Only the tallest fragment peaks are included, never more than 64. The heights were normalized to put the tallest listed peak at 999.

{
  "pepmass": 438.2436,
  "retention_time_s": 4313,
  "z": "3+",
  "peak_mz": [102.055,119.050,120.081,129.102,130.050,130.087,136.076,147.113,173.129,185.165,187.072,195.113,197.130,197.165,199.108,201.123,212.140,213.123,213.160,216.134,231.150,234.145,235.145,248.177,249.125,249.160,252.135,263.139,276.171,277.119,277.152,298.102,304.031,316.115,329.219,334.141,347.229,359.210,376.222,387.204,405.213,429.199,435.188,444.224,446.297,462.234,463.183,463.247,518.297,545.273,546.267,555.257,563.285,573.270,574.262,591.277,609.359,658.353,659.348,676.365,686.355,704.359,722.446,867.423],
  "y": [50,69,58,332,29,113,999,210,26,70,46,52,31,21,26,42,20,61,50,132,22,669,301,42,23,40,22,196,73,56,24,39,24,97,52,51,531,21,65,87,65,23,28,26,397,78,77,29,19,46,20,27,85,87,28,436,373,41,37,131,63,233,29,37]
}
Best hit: KFEGEIYVLSK
ID confidence: near certain
Theoretical neutral mass: 1311.7075 Da | Intensity explained: 90% | Bonds covered: 9 of 10 | Species: Helicobacter cinaedi | Residues the ladder does not order: K1-F2
Assignments: 102.055 immonium E, 120.081 immonium F, 129.102 y(1)-H2O+, 130.087 y(1)-NH3+, 136.076 immonium Y, 147.113 y(1)+, 173.129 internal LS-CO, 185.165 internal VL-CO, 187.072 internal EG, 201.123 internal LS, 213.160 internal VL, 216.134 y(2)-H2O+, 234.145 y(2)+, 235.145 internal YV-CO, 248.177 a(2)+, 249.125 internal FE-CO, 263.139 internal YV, 276.171 b(2)+, 277.119 internal FE, 298.102 internal EGE-H2O, 316.115 internal EGE, 329.219 y(3)-H2O+, 334.141 internal FEG, 347.229 y(3)+, 376.222 internal IYV, 387.204 b(3)-H2O+, 405.213 b(3)+, 429.199 internal EGEI, 444.224 b(4)-H2O+, 446.297 y(4)+, 462.234 b(4)+, 463.183 internal FEGE, 563.285 a(5)+, 573.270 b(5)-H2O+, 591.277 b(5)+, 609.359 y(5)+, 676.365 a(6)+, 686.355 b(6)-H2O+, 704.359 b(6)+, 722.446 y(6)+, 867.423 b(7)+

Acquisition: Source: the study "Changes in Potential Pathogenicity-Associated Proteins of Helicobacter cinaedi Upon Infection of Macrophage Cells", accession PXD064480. In terms of species, the sample is from Helicobacter cinaedi CCUG 18818 = ATCC BAA-847. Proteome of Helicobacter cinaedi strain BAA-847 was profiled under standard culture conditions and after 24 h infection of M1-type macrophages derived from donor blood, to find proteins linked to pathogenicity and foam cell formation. The sample: strain: ATCC BAA-847. Enzymatic digestion was performed using trypsin. MS used: Q Exactive HF.